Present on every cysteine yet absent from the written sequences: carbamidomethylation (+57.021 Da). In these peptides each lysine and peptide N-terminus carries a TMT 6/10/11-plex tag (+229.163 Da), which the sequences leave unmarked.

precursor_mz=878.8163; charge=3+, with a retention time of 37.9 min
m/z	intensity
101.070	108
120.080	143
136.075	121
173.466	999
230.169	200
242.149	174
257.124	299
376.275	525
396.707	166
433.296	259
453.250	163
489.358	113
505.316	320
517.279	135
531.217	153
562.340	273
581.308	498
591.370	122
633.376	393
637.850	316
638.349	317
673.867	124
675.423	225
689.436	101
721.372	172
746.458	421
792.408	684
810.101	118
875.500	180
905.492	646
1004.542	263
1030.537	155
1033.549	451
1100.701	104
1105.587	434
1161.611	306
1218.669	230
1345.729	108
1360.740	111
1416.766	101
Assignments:
376.275  y1
505.316  y2
633.376  y3
746.458  y4
875.500  y5
1004.542  y6
1105.587  y7
1218.669  y8
1360.740  y10
721.372  b4
792.408  b5
905.492  b6
1033.549  b7
1161.611  b8
1345.729  b10
1416.766  b11
242.149  LQ internal
257.124  QQ internal
101.070  Imm-Q
120.080  Imm-F
230.169  cleaved tag
First choice: TFENALQQLAALTEELQEK
Confidence in the match: confident
Other candidates: none found
Modified residues: only the fixed ones; Molecular formula: C111[13C]8H194N26[15N]2O38; Calculated monoisotopic mass: 2633.4318 Da; Precursor mass error: -1.8 ppm; Share of listed intensity explained: 58%; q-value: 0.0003

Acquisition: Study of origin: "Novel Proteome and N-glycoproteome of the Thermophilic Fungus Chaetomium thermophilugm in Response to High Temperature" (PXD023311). The sample originates from Thermochaetoides thermophila. Conditions of this sample: strain: CGMCC 3.17990; material: mycelium; medium: CCM medium; time: 3 days growth; temperature: 30, 50 and 55 °C mixed in one TMT set; fraction: 7. Proteolysis was carried out with trypsin. Acquisition: HCD on Q Exactive Plus.